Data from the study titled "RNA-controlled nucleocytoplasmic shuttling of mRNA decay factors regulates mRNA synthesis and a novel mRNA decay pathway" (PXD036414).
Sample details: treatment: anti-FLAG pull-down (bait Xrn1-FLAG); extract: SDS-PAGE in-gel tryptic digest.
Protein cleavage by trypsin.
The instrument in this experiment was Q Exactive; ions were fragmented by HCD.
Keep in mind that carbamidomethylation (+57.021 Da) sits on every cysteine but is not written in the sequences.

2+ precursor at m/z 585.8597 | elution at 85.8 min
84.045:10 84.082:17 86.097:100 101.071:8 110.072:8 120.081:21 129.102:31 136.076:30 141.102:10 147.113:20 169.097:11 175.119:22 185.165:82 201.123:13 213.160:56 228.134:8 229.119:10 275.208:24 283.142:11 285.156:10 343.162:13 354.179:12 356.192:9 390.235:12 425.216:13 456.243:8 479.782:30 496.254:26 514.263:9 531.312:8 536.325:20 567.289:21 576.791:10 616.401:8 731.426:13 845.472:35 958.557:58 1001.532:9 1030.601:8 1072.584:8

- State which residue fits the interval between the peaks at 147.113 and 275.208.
  The residue mass of lysine (K) is 128.095, which matches the gap of 128.095.

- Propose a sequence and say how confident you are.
  VLLNDLIDKK
Conf.: 99%

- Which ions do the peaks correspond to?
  {"147.113": "y1", "275.208": "y2", "390.235": "y3", "616.401": "y5", "731.426": "y6", "845.472": "y7", "958.557": "y8", "479.782": "y8(2+)", "536.325": "y9(2+)", "213.160": "b2", "129.102": "y1-H2O", "185.165": "a2", "201.123": "DL-CO internal", "228.134": "LN internal", "229.119": "DL internal", "343.162": "LND internal", "456.243": "LLND internal", "84.082": "K-NH3 immonium", "86.097": "L/I immonium"}

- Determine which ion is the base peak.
  m/z 86.097 is due to L/I immonium, that is, the immonium ion of leucine or isoleucine.

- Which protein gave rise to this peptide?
  Protein BFR2 (BFR2, Q06631), residues 416 to 425.